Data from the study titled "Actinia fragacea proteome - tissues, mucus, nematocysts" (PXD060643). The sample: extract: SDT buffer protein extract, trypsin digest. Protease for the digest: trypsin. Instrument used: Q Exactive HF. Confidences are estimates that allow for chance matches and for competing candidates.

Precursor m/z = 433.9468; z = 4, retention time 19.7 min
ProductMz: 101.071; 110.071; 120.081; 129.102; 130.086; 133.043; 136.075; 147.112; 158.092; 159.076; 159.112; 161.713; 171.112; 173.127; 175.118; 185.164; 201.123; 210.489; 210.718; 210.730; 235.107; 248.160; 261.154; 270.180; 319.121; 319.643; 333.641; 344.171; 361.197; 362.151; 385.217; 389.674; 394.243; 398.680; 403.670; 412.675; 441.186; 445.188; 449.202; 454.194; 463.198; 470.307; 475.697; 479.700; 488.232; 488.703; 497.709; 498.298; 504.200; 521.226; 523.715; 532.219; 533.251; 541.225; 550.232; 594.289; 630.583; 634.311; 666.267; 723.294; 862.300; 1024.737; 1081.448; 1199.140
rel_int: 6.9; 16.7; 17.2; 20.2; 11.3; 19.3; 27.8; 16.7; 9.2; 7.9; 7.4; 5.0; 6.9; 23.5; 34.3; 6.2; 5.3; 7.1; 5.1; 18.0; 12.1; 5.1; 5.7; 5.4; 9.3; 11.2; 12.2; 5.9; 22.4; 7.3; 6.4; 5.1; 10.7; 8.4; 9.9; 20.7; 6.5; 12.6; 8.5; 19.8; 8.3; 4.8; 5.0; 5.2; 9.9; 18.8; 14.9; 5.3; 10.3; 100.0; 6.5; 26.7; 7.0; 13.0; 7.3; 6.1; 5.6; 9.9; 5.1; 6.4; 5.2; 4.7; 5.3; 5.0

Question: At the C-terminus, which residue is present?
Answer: Arginine, R.

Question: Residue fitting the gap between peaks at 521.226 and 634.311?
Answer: The observed gap, 113.085, agrees with the residue mass of leucine or isoleucine (L/I), 113.084.

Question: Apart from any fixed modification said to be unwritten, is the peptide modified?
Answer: Yes, this peptide has carbamidomethylation on C1 and carbamidomethylation on C12.

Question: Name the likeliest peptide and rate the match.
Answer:
- C[+57.0215]DRPHGTTSSIC[+57.0215]WR - 99%

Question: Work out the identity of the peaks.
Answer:
mz,ion
175.118,y1
361.197,y2
521.226,y3
634.311,y4
333.641,b5^2+
723.294,b6
362.151,b6^2+
412.675,b7^2+
463.198,b8^2+
550.232,b10^2+
158.092,y1-NH3
344.171,y2-NH3
504.200,y3-NH3
403.670,b7-H2O^2+
454.194,b8-H2O^2+
497.709,b9-H2O^2+
1081.448,b10-H2O
541.225,b10-H2O^2+
133.043,a1
159.076,GT internal
173.127,SI-CO internal
201.123,SI internal
110.071,immonium H

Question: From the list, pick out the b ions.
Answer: b5, b6, b7, b8 and b10.